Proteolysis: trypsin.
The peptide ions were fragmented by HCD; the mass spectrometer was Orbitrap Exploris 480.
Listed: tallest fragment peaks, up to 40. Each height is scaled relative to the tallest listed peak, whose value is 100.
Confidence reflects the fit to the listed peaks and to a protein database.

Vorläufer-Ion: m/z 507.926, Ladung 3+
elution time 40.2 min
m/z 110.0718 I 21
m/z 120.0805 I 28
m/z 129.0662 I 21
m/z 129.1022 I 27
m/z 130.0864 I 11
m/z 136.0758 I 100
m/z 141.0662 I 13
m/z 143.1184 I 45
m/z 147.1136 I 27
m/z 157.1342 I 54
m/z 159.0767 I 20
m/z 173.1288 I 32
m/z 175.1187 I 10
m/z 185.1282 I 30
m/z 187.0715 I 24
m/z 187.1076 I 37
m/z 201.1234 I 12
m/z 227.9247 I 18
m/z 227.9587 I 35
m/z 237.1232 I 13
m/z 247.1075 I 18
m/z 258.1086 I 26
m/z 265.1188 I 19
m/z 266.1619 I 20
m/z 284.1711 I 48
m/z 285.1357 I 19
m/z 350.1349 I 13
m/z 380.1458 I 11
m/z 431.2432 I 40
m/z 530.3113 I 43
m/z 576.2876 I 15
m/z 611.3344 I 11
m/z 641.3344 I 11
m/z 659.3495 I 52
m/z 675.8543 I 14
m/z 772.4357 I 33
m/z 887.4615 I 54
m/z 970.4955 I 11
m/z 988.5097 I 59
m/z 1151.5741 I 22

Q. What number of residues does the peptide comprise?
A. Length: 13 residues.

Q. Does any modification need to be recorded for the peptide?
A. No reportable modification.

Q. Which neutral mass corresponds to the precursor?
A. In daltons, 1520.756, from (m/z − 1.00728) × 3.

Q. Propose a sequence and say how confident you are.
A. LAGEYTDLEVFHK, secure

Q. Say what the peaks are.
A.
ion	m/z
y1	147.1136
y2	284.1711
y3	431.2432
y4	530.3113
y5	659.3495
y6	772.4357
y7	887.4615
y8	988.5097
y9	1151.5741
y9++	576.2876
b2	185.1282
y1-H2O	129.1022
y1-NH3	130.0864
y2-H2O	266.1619
y5-H2O	641.3344
y8-H2O	970.4955
a2	157.1342
int(AG)	129.0662
int(GE-CO)	159.0767
int(GE)	187.0715
int(YT-CO)	237.1232
int(YT-H2O)	247.1075
int(AGE)	258.1086
int(YT)	265.1188
int(FH)	285.1357
int(GEY)	350.1349
int(YTD)	380.1458
imm H	110.0718
imm F	120.0805
imm Y	136.0758

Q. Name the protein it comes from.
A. Reticulon (Rtn4, A0AAX6Q450, Heterocephalus glaber), residues 889 to 901; the same sequence is also encoded elsewhere (other genes: 1).